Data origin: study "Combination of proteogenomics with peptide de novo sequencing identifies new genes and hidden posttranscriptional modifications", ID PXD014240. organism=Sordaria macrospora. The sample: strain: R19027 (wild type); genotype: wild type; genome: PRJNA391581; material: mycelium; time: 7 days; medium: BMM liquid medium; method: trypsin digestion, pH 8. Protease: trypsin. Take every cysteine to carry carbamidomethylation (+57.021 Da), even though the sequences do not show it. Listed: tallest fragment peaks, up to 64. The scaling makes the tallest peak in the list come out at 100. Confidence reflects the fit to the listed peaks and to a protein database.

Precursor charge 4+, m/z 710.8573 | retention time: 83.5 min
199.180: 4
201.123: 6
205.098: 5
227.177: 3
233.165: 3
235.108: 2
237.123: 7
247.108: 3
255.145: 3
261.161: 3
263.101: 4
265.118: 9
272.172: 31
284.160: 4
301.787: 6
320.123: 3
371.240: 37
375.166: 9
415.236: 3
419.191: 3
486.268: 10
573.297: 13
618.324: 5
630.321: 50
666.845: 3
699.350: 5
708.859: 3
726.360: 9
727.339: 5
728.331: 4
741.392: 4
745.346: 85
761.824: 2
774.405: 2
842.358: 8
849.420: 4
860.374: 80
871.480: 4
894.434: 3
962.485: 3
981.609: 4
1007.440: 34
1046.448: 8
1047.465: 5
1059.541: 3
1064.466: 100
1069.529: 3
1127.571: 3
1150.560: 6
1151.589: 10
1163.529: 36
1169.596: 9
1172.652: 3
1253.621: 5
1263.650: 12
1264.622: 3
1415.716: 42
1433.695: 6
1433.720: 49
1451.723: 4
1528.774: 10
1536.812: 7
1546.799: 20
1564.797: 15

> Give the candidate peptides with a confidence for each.
YTQSGGVRPFGISTLIVGFDN(+0.98)GSDVPR (prob. 0.90)

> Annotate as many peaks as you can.
mz,ion
272.172,y2
371.240,y3
486.268,y4
573.297,y5
630.321,y6
745.346,y7
860.374,y8
1007.440,y9
1064.466,y10
1163.529,y11
265.118,b2
849.420,b8
1150.560,b11
1263.650,b12
1451.723,b14
726.360,b14++
1564.797,b15
255.145,y2-NH3
727.339,y7-H2O
842.358,y8-H2O
1046.448,y10-H2O
247.108,b2-H2O
375.166,b3-H2O
1433.720,b14-H2O
1546.799,b15-H2O
237.123,a2
1536.812,a15
199.180,internal LI-CO
201.123,internal IS
205.098,internal FG
227.177,internal LI
235.108,internal FD-CO
263.101,internal FD
320.123,internal GFD
415.236,internal PFGI
419.191,internal VGFD

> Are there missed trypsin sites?
No.

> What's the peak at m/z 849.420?
The peak at m/z 849.420 belongs to b8, i.e. the first 8 residues (YTQSGGVR), charge 1+.

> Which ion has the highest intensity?
The annotation at m/z 1064.466 is y10, which stands for the last 10 residues (GFDNGSDVPR), charge 1+.

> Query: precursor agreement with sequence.
Calculated m/z 710.8608 implies an error of -4.9 ppm.